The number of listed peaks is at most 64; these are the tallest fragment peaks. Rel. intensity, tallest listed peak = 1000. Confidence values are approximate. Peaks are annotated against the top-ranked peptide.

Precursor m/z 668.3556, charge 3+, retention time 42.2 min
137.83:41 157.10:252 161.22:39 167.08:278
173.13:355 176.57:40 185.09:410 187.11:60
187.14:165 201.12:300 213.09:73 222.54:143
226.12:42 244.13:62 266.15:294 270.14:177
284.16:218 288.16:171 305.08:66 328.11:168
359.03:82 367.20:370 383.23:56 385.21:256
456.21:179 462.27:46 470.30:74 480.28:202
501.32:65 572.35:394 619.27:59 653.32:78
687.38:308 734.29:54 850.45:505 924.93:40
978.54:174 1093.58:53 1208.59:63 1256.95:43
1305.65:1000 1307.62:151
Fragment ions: 501.32 is y4, 572.35 is y5, 687.38 is y6, 850.45 is y7, 978.54 is y8, 1093.58 is y9, 1208.59 is y10, 1305.65 is y11, 653.32 is y11²⁺, 201.12 is b2, 385.21 is b4, 367.20 is b4-H2O, 173.13 is a2, 157.10 is internal PS-CO, 167.08 is internal PS-H2O, 185.09 is internal PS, 187.11 is internal SV, 213.09 is internal PD, 244.13 is internal DK, 266.15 is internal PSV-H2O, 270.14 is internal SVT-H2O, 284.16 is internal PSV, 288.16 is internal SVT, 328.11 is internal PDD, 456.21 is internal PDDK
Suggested sequence: VTPSVTIPDDKYDALVNR
Match confidence: confident
Modified residues: none; Theoretical neutral mass: 2002.0371 Da; Intensity explained: 82%; Bond coverage: 10 of 17; Protein match: Malate dehydrogenase (SMACR_07106, A0A8S8ZPP0); Species: Sordaria macrospora

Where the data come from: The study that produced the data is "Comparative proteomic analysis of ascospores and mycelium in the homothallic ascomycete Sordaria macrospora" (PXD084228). Sample: Sordaria macrospora. Conditions of this sample: genotype: wild type; medium: SWG medium. Proteolytic enzyme: trypsin. Instrument: Q Exactive HF; fragmentation: HCD.